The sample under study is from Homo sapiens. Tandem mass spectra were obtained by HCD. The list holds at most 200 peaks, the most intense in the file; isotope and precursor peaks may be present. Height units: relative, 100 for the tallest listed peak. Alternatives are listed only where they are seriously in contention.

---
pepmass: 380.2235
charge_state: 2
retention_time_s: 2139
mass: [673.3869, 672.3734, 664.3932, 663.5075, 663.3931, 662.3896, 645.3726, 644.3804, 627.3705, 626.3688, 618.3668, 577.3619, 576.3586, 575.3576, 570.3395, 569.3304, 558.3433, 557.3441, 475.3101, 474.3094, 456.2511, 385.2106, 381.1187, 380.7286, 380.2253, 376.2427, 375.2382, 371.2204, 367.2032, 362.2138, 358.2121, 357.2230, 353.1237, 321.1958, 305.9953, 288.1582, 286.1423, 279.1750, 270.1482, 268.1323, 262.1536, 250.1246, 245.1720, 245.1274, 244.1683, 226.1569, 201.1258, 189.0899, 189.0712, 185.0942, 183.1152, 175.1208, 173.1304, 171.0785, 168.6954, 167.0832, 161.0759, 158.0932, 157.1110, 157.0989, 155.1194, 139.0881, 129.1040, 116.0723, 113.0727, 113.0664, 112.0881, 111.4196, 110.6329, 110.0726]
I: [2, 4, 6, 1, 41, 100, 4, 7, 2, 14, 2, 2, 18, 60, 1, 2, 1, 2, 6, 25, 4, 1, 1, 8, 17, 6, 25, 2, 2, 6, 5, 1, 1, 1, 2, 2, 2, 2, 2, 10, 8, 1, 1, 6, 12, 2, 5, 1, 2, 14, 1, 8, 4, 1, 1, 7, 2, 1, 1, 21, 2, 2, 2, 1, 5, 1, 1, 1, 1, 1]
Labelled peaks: imm. R-17 112.0881, a2 157.0989, y1-18 157.1110, y1-17 158.0932, b2-18 167.0832, internal ST-18 171.0785, internal TV-28 173.1304, y1 175.1208, internal TV-18 183.1152, b2 185.0942, internal ST 189.0899, internal TV 201.1258, y2-17 245.1274, y2 262.1536, b3-18 268.1323, internal STV-18 270.1482, y5-18^2 279.1750, b3 286.1423, internal STV 288.1582, y3-17 358.2121, b4-18 367.2032, parent-18^2 371.2204, y3 375.2382, y3 13C 376.2427, parent^2 380.2253, parent^2 13C 380.7286, b4 385.2106, y4 474.3094, y4 13C 475.3101, y5-18 557.3441, y5-18 13C 558.3433, y5 575.3576, y5 13C 576.3586, y5 13C2 577.3619, y6-18 644.3804, y6 662.3896, y6 13C 663.3931, y6 13C2 664.3932
Likeliest peptide: PSTVLSR (70%); or PSTVISR (30%)
These differ only by I and L, which have the same mass.
Measured neutral mass: 758.432 Da